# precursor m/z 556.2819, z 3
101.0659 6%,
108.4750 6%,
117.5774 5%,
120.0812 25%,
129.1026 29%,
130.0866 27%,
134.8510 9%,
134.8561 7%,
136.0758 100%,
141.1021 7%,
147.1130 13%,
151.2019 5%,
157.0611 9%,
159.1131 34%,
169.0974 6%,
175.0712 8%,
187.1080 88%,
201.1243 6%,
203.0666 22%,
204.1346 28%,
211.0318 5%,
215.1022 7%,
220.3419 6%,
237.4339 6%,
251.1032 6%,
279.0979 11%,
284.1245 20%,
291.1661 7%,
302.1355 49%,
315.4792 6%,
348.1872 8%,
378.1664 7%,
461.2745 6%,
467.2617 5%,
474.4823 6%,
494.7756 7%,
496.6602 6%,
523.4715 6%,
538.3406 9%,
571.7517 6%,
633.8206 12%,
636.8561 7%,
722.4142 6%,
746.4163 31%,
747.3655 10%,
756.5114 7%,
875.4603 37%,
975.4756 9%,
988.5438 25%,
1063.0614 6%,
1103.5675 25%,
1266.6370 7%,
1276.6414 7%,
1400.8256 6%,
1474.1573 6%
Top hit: VSDVYDIEERLGSGK, probability 99%
PTMs: none; Formula: C71H115N19O27; Monoisotopic mass: 1665.8210 Da; Precursor mass error: +1.7 ppm; Intensity explained: 75%; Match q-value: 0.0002; From protein: Myosin light chain kinase, smooth muscle (Mylk, Q6PDN3); Species: Mus musculus; Order taken from the database: V1-S2, E9-R10
Marked peaks: [(147.1130, "y1 +K"), (204.1346, "y2 +G"), (291.1661, "y3 +S"), (348.1872, "y4 +G"), (461.2745, "y5 +L"), (746.4163, "y7 +ER"), (875.4603, "y8 +E"), (988.5438, "y9 +I"), (494.7756, "y9++"), (1103.5675, "y10 +D"), (1266.6370, "y11 +Y"), (633.8206, "y11++"), (187.1080, "b2 +VS"), (302.1355, "b3 +D"), (129.1026, "y1-H2O"), (130.0866, "y1-NH3"), (169.0974, "b2-H2O"), (284.1245, "b3-H2O"), (159.1131, "a2"), (175.0712, "internal SD-CO"), (203.0666, "internal SD"), (215.1022, "internal DV"), (251.1032, "internal YD-CO"), (279.0979, "internal YD"), (378.1664, "internal DVY"), (136.0758, "immonium Y")]

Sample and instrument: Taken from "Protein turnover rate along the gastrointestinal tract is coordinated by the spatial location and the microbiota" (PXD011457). Sample from Mus musculus. Sample details: treatment: germ-free. Proteins were proteolysed with trypsin. These are HCD spectra.